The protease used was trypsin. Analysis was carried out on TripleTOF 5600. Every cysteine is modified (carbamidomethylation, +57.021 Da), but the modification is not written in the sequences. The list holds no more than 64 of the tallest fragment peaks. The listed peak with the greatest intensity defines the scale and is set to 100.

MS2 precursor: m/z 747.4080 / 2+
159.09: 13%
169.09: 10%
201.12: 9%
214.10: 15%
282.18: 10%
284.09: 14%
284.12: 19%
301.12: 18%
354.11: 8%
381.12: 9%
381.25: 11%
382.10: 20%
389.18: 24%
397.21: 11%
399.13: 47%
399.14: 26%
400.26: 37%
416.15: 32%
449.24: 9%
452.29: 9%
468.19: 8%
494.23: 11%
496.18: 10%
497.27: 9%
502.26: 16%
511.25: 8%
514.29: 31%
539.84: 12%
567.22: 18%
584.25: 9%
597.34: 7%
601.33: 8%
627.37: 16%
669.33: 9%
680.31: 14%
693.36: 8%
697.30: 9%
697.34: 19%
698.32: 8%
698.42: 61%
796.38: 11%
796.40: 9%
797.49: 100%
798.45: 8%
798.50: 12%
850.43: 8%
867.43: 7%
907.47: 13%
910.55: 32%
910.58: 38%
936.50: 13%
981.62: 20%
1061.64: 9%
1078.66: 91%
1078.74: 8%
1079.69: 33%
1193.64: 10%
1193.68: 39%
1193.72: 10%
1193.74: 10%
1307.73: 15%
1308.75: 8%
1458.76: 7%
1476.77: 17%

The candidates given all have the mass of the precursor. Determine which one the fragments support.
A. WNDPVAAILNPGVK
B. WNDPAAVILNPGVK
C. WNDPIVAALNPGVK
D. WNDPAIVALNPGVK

WNDPAIVALNPGVK, option D.

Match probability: 0.99
Annotated peaks: 400.26 = y4, 514.29 = y5 +N, 698.42 = y7 +AL, 797.49 = y8 +V, 910.58 = y9 +I, 981.62 = y10 +A, 1078.66 = y11 +P, 539.84 = y11++, 1193.68 = y12 +D, 597.34 = y12++, 1307.73 = y13 +N, 416.15 = b3 +WND, 584.25 = b5 +PA, 697.34 = b6 +I, 796.40 = b7 +V, 867.43 = b8 +A, 497.27 = y5-NH3, 1061.64 = y11-NH3, 399.13 = b3-NH3, 496.18 = b4-NH3, 567.22 = b5-NH3, 680.31 = b6-NH3, 669.33 = a6, 284.12 = internal DPA, 381.25 = internal PAIV, 397.21 = internal DPAI, 452.29 = internal PAIVA, 159.09 = W immonium